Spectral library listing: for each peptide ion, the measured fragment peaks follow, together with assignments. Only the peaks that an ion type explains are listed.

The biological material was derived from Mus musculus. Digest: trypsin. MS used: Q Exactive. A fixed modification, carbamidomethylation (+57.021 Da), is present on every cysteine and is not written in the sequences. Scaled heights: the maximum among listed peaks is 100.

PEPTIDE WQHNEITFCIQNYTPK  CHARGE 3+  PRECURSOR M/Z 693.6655
147.113   25 [y1]
159.092   42 [imm W]
221.128   25 [int TF-CO]
226.155   25 [y2-H2O]
242.150   23 [int IQ]
243.109   16 [int QN]
244.166   100 [y2]
246.127   23 [y4-NH3++]
249.125   15 [int TF]
252.109   21 [int HN]
308.107   18 [int FC]
345.213   32 [y3]
356.194   14 [int IQN]
363.142   15 [int HNE-H2O]
381.153   23 [int HNE]
452.203   16 [b3]
622.316   30 [y5]
695.289   38 [b5]
732.371   15 [y6-H2O]
733.352   20 [y6-NH3]
750.377   49 [y6]
808.383   26 [b6]
863.464   39 [y7]
891.417   16 [b7-H2O]
909.429   17 [b7]
1023.494   31 [y8]
1170.560   15 [y9]
Confidence in the match: 0.99